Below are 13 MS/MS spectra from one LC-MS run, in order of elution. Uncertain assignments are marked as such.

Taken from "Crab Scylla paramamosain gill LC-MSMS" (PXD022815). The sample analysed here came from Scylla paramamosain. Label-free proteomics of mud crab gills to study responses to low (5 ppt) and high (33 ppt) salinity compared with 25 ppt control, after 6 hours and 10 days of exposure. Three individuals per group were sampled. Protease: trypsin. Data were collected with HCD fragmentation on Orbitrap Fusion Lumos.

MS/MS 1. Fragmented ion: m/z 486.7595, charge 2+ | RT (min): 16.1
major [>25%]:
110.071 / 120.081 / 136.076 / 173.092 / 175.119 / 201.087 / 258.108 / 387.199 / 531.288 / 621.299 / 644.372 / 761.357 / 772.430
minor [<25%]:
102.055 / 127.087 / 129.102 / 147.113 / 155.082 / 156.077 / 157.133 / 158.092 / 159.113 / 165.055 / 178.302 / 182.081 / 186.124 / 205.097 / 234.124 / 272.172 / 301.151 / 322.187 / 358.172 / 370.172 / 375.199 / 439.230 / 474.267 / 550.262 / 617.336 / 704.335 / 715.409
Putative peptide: AEGALGVAER
Confidence: 99%
Monoisotopic mass: 971.5036 Da; Intensity explained: 48%; Backbone bonds with an ion: 7 of 9; Protein: Laminin subunit beta-1 (O3P69_007682, A0AAW0UY27); Measured neutral mass: 971.504 Da; Residues whose order the peaks leave open: A1-E2, A8-E9
Labelled peaks:
772.430,y8
531.288,y5
175.119,y1
173.092,a2
644.372,y6
258.108,b3
201.087,b2
102.055,E immonium
715.409,y7
375.199,y3
158.092,y1-NH3
358.172,y3-NH3
474.267,y4

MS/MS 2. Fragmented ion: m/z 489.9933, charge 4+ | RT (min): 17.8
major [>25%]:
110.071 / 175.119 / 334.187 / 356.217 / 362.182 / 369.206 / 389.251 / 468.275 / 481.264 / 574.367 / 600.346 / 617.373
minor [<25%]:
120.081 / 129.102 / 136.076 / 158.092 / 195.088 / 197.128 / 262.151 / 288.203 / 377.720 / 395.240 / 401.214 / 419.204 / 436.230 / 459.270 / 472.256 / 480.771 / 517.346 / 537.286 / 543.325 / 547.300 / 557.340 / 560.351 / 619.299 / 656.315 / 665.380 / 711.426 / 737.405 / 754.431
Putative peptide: RPSDNLRPEGDFTAPER
Confidence: 90%
Monoisotopic mass: 1955.9450 Da; Intensity explained: 9%; Backbone bonds with an ion: 4 of 16; Protein: Titin-like (O3P69_009309, A0AAW0TA07); Measured neutral mass: 1955.944 Da; Residues whose order the peaks leave open: R1-D11, F12-T13, P15-E16
Labelled peaks:
175.119,y1
619.299,b11^2
120.081,F immonium
401.214,y3
472.256,y4
158.092,y1-NH3

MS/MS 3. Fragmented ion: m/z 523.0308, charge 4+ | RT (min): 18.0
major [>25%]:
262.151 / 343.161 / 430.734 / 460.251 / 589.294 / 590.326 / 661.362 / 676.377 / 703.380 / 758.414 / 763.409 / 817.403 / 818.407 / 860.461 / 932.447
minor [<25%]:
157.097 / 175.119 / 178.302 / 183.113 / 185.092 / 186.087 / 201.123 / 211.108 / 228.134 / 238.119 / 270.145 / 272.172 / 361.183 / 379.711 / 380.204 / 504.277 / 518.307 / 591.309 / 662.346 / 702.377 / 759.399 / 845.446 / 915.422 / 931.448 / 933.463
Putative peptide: QREEPGPDGKPVPVVVETR
Confidence: 60%
Measured neutral mass: 2088.094 Da
Labelled peaks:
175.119,y1
504.277,y4
Probable second peptide in the scan: INDIEVGER (2+), giving b2 228.134, b3 343.161, y3 361.183, y4 460.251, y5 589.294, y6 702.377, y7 817.403, y8 931.448

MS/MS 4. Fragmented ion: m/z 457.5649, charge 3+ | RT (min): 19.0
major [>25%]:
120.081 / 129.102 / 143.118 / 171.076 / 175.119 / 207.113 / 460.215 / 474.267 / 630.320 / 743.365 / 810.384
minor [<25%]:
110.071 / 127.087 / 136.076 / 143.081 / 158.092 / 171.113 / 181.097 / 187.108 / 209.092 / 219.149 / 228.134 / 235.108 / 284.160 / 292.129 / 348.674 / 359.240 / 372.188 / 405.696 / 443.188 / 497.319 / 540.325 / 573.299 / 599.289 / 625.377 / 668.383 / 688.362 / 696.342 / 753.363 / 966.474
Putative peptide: SFGLGVGGPGHTER
Confidence: 99%
Monoisotopic mass: 1369.6739 Da; Intensity explained: 38%; Backbone bonds with an ion: 8 of 13; Protein: Phosphoribosylformylglycinamidine synthase (O3P69_011668, A0AAW0TAH1); Measured neutral mass: 1369.673 Da; Residues whose order the peaks leave open: S1-F2, L4-V6, G10-H11, T12-E13
Labelled peaks:
175.119,y1
207.113,a2
120.081,F immonium
810.384,y8
110.071,H immonium
228.134,internal GLG
348.674,y6^2
966.474,b11
696.342,y6
235.108,b2
599.289,y5
405.696,y8^2
753.363,y7
292.129,b3
158.092,y1-NH3

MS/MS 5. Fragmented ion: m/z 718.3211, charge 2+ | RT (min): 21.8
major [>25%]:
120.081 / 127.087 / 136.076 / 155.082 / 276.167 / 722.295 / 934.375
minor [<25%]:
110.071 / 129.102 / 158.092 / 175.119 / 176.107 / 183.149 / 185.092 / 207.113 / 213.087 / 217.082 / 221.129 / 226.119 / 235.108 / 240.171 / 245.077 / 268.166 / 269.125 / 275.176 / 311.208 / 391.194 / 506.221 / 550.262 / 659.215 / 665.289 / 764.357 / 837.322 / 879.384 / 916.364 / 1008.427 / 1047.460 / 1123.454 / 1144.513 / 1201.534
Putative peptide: YAGPLPDSEDDTR
Confidence: 99%
Monoisotopic mass: 1434.6263 Da; Intensity explained: 75%; Backbone bonds with an ion: 10 of 12; Protein: Dystonin (O3P69_016548, A0AAW0SHI8); Measured neutral mass: 1434.628 Da; Residues whose order the peaks leave open: Y1-A2, S8-E9
Labelled peaks:
934.375,y8
276.167,y2
722.295,y6
127.087,internal GP-CO
136.076,Y immonium
155.082,internal GP
175.119,y1
837.322,y7
207.113,a2
226.119,internal AGP
391.194,y3
1047.460,y9
235.108,b2
1201.534,y11
217.082,internal SE
213.087,internal PD
185.092,internal PD-CO
268.166,internal GPL
506.221,y4
659.215,internal PDSEDD
158.092,y1-NH3
245.077,internal ED
916.364,y8-H2O
1144.513,y10

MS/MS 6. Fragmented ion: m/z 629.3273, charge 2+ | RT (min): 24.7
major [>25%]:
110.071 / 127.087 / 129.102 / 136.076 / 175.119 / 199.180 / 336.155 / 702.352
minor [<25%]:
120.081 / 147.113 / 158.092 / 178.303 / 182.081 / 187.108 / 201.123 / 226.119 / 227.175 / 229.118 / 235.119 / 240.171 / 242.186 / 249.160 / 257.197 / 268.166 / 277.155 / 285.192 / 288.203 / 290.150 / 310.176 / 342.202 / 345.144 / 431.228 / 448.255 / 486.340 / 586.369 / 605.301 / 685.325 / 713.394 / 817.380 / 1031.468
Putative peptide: LLDVDPGASTNR
Confidence: 99%
Monoisotopic mass: 1256.6361 Da; Intensity explained: 35%; Backbone bonds with an ion: 6 of 11; Protein: Formimidoyltransferase-cyclodeaminase (O3P69_009596, A0AAW0SUM1); Measured neutral mass: 1256.640 Da; Residues whose order the peaks leave open: G7-N11
Labelled peaks:
702.352,y7
175.119,y1
199.180,a2
342.202,b3
227.175,b2
158.092,y1-NH3
685.325,y7-NH3
1031.468,y10
605.301,y6
817.380,y8
226.119,internal PGA

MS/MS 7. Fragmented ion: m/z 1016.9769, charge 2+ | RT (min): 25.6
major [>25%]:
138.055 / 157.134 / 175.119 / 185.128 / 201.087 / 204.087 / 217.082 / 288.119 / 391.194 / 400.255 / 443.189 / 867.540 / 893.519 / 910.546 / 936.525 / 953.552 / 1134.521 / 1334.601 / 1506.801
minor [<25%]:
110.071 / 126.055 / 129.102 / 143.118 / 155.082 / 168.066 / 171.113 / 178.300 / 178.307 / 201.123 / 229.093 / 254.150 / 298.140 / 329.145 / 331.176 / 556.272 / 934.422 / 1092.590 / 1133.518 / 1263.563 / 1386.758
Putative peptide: IAVTDAEAEAQSNQVDSER
Confidence: 90%
Monoisotopic mass: 2031.9345 Da; Intensity explained: 29%; Backbone bonds with an ion: 5 of 18; Protein: Ubiquitin-activating enzyme E1 C-terminal domain-containing protein (O3P69_005128, A0AAW0UCH6); Measured neutral mass: 2031.939 Da; Residues whose order the peaks leave open: I1-A2, V3-E9, A10-Q11, S12-D16, S17-E18
Labelled peaks:
175.119,y1
391.194,y3
185.128,b2
157.134,a2
288.119,internal TDA
1134.521,y10 M+1
1133.518,y10
934.422,y8
329.145,internal EAQ

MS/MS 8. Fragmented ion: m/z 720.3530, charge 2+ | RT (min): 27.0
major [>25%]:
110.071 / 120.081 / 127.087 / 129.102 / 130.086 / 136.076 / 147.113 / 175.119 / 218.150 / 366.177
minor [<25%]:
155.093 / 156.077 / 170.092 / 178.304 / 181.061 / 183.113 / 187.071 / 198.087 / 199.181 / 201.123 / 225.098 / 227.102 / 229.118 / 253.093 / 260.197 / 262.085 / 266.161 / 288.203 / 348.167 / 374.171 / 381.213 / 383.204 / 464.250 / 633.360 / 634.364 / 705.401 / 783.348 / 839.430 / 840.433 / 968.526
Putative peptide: LDHKFDLM(+15.99)YNK
Confidence: 90%
Monoisotopic mass: 1438.6915 Da; Intensity explained: 53%; Backbone bonds with an ion: 3 of 10; Protein: Tubulin alpha chain (O3P69_015280, A0AAW0T618); Measured neutral mass: 1438.691 Da; Residues whose order the peaks leave open: L1-D2, K4-N10
Labelled peaks:
110.071,H immonium
129.102,y1-H2O
136.076,Y immonium
147.113,y1
120.081,F immonium
130.086,y1-NH3
366.177,b3
253.093,internal DH
348.167,b3-H2O
201.123,a2
225.098,internal DH-CO
229.118,b2
266.161,internal HK

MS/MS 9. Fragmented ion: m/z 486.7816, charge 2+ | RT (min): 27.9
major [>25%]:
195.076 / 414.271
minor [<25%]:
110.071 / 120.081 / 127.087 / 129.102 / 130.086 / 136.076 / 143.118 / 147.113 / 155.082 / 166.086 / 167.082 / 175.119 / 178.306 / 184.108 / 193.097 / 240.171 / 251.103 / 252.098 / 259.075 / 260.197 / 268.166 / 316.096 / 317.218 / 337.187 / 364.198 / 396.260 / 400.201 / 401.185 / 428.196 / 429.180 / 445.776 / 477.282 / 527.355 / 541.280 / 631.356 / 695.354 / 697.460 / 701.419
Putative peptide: QM(+15.99)GIIPGIK
Confidence: 99%
Monoisotopic mass: 971.5474 Da; Intensity explained: 61%; Backbone bonds with an ion: 6 of 8; Protein: Fructose-bisphosphate aldolase (O3P69_001657, A0AAW0UYP4); Measured neutral mass: 971.549 Da; Residues whose order the peaks leave open: Q1-M2, G3-I4
Labelled peaks:
414.271,y4
268.166,internal IPG
147.113,y1
316.096,b3-NH3
697.460,y7
541.280,b5-H2O
155.082,internal PG
527.355,y5
259.075,b2-NH3
129.102,y1-H2O
130.086,y1-NH3
695.354,b7-H2O
428.196,b4-H2O
317.218,y3
260.197,y2
127.087,internal PG-CO
429.180,b4-NH3
396.260,y4-H2O

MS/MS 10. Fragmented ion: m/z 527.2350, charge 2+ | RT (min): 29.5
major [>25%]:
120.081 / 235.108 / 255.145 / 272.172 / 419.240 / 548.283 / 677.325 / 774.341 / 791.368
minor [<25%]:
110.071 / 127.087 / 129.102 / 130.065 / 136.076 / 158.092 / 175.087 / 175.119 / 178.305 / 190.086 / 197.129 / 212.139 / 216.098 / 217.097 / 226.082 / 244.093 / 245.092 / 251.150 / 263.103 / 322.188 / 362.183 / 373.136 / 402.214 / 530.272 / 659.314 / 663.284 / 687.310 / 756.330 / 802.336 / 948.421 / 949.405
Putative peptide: DFNEEFPR
Confidence: 99%
Monoisotopic mass: 1052.4563 Da; Intensity explained: 80%; Backbone bonds with an ion: 6 of 7; Protein: Protein kinase domain-containing protein (O3P69_009929, A0AAW0SNB3); Measured neutral mass: 1052.455 Da; Residues whose order the peaks leave open: D1-F2
Labelled peaks:
235.108,a2
791.368,y6
120.081,F immonium
419.240,y3
548.283,y4
272.172,y2
255.145,y2-NH3
774.341,y6-NH3
677.325,y5
175.119,y1
244.093,internal NE
659.314,y5-H2O
263.103,b2
373.136,internal NEE
530.272,y4-H2O
402.214,y3-NH3
226.082,internal NE-H2O
158.092,y1-NH3
216.098,internal NE-CO
245.092,b2-H2O

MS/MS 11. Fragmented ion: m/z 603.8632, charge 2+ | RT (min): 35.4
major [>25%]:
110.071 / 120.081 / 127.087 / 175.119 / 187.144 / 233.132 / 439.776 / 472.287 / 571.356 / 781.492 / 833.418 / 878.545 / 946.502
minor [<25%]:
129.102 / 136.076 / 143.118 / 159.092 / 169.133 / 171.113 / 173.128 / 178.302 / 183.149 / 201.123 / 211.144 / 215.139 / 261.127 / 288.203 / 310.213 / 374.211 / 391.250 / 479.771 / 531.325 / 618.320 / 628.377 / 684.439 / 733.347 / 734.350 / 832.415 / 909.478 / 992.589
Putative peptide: TLNPPIVPTVR
Confidence: 99%
Monoisotopic mass: 1205.7132 Da; Intensity explained: 53%; Backbone bonds with an ion: 7 of 10; Protein: cGMP-dependent protein kinase (O3P69_015454, A0AAW0T5G1); Measured neutral mass: 1205.712 Da; Residues whose order the peaks leave open: T1-L2, P8-V10
Labelled peaks:
781.492,y7
878.545,y8
187.144,a2
472.287,y4
175.119,y1
439.776,y8^2
571.356,y5
173.128,internal TV-CO
215.139,b2
391.250,y7^2
684.439,y6
992.589,y9
211.144,internal PI
201.123,internal TV
310.213,internal PIV
183.149,internal PI-CO

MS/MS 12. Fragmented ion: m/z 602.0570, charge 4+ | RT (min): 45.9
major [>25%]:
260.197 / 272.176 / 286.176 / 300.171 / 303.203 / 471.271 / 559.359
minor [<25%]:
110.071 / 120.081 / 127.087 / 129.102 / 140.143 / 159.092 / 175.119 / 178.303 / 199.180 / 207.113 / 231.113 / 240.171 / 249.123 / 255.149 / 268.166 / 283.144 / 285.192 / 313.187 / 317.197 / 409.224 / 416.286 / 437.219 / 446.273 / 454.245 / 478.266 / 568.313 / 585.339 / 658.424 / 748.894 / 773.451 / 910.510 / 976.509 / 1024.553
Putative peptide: EFSFIADVTNEKNHDVLATVR
Confidence: 90%
Monoisotopic mass: 2404.2023 Da; Intensity explained: 18%; Backbone bonds with an ion: 8 of 20; Protein: Tyrosinase copper-binding domain-containing protein (O3P69_015327, A0AAW0T6A2); Measured neutral mass: 2404.199 Da; Residues whose order the peaks leave open: E1-V8, T9-K12, A18-V20
Labelled peaks:
559.359,y5
120.081,F immonium
110.071,H immonium
249.123,a2
1024.553,y9
568.313,y10-NH3^2
910.510,y8
658.424,y6
773.451,y7
446.273,y4
175.119,y1
748.894,y13^2

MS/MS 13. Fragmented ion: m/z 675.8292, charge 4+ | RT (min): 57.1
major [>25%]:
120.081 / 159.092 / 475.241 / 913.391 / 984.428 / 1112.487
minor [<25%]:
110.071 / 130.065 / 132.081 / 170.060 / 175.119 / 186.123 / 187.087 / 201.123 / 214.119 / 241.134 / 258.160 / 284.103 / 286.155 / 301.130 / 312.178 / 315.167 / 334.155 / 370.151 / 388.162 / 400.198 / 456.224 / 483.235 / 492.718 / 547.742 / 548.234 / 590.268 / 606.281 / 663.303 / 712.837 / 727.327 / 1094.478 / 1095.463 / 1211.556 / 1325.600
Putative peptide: WNSILLDTFWVNVQAGEHDYHR
Confidence: 99%
Monoisotopic mass: 2699.2881 Da; Intensity explained: 92%; Backbone bonds with an ion: 13 of 21; Measured neutral mass: 2699.288 Da; Residues whose order the peaks leave open: W1-N2, I4-W10, G16-E17
Labelled peaks:
159.092,W immonium
120.081,F immonium
984.428,y8
913.391,y7
475.241,y3
1112.487,y9
727.327,y5
214.119,internal VN
175.119,y1
186.123,internal VN-CO
548.234,y9-NH3^2
258.160,internal WV-CO
1325.600,y11
590.268,y4
1095.463,y9-NH3
301.130,b2
284.103,b2-NH3
1211.556,y10
370.151,b3-H2O
663.303,y11^2
547.742,y9-H2O^2
312.178,y2
110.071,H immonium
483.235,b4-H2O
492.718,y8^2
388.162,b3
334.155,internal FW
606.281,y10^2
400.198,internal WVN
712.837,y12^2
1094.478,y9-H2O
315.167,internal NSI
286.155,internal WV
201.123,internal SI